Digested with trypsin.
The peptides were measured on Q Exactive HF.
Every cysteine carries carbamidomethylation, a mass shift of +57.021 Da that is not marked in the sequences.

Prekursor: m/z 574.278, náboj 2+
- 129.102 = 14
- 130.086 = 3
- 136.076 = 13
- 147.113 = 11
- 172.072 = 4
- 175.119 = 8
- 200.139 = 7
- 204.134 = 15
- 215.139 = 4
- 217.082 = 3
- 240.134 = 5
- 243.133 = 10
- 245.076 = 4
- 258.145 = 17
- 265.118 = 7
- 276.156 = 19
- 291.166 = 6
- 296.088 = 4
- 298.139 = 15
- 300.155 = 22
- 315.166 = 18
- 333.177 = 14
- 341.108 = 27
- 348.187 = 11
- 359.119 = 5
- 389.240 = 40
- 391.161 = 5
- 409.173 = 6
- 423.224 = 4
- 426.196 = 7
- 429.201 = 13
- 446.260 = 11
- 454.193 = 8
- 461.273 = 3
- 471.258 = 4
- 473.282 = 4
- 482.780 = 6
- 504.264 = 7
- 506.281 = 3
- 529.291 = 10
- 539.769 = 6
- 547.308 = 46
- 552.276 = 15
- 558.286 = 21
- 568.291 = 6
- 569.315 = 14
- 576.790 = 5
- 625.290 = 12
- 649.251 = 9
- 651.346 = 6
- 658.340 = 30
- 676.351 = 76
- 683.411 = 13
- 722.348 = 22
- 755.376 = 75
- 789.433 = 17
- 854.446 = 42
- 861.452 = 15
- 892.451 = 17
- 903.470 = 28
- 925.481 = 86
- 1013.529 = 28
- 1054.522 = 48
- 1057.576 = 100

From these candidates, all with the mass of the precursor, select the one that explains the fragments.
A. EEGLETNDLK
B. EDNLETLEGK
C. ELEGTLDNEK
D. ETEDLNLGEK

The answer is B, EDNLETLEGK. Matching the b and y ions to the spectrum gives 2 for A, 10 for B, 4 for C and 4 for D.

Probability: 0.99
Fragment assignments: 129.102 y1-H2O | 130.086 y1-NH3 | 147.113 y1 | 204.134 y2 | 217.082 a2 | 245.076 b2 | 300.155 int(LEG) | 315.166 y3-H2O | 333.177 y3 | 341.108 b3-H2O | 359.119 b3 | 446.260 y4 | 454.193 b4-H2O | 547.308 y5 | 658.340 y6-H2O | 676.351 y6 | 789.433 y7 | 903.470 y8